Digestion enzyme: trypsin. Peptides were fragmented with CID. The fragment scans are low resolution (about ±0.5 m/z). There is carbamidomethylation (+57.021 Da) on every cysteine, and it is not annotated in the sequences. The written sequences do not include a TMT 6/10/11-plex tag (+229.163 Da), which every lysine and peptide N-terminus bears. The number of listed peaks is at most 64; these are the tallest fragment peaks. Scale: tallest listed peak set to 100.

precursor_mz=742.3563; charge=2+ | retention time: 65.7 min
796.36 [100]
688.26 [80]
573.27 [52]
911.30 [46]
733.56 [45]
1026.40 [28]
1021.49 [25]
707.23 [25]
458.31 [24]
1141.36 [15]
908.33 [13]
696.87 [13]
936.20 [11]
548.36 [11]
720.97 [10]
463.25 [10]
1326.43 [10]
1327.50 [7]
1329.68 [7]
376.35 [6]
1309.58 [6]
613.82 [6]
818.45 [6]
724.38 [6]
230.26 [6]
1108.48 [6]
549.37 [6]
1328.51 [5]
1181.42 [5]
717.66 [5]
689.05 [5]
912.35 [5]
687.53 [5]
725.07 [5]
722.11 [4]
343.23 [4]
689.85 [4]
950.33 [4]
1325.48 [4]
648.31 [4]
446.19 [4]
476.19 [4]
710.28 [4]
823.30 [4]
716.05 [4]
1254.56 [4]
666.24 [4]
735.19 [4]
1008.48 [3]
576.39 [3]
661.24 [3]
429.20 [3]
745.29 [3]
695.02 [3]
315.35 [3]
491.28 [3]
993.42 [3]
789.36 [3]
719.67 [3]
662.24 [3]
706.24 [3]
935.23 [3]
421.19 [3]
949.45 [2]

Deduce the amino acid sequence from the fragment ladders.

From precursor m/z 742.3563 and charge 2+, the neutral mass comes to 1482.698 Da.

From the C-terminus, the y series, with water plus one proton (19.018) as its origin:
y(n) 463.25: +444.23 = possibly K(+229.16) + S
y(n) 576.39: +113.14 = L/I
y(n) 796.36: +219.97 = possibly G + Y
y(n) 911.30: +114.94 = D
y(n) 1026.40: +115.10 = D
y(n) 1141.36: +114.96 = D
The last y ion falls 342.35 short of MH+, which corresponds to L/I with the terminal +229.16

b ladder, starting at 1.007 for a proton, read from the N-terminus:
b1 343.23: +342.22 = L/I with the terminal +229.16
b2 458.31: +115.08 = D
b3 573.27: +114.96 = D
b4 688.26: +114.99 = D
b5 745.29: +57.03 = G
b6 908.33: +163.04 = Y
b7 1021.49: +113.16 = L/I
b8 1181.42: +159.93 = C(+57.02)
b9 1309.58: +128.16 = Q
Going from the last b ion to the whole peptide (MH+ minus water): 156.11 = R

The matching peptide is IDDDGYLCQR; 1482.698 Da is its calculated mass. The ladders do not distinguish L from I.

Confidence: 99%
Labelled peaks: {"a1": 315.35, "b1": 343.23, "y3-NH3": 446.19, "b2": 458.31, "y3": 463.25, "b3": 573.27, "y4": 576.39, "b4": 688.26, "parent-H2O++": 733.56, "b5": 745.29, "y6": 796.36, "b6": 908.33, "y7": 911.30, "y7 iso1": 912.35, "y8-H2O": 1008.48, "b7": 1021.49, "y8": 1026.40, "y9": 1141.36, "b8": 1181.42, "b9": 1309.58}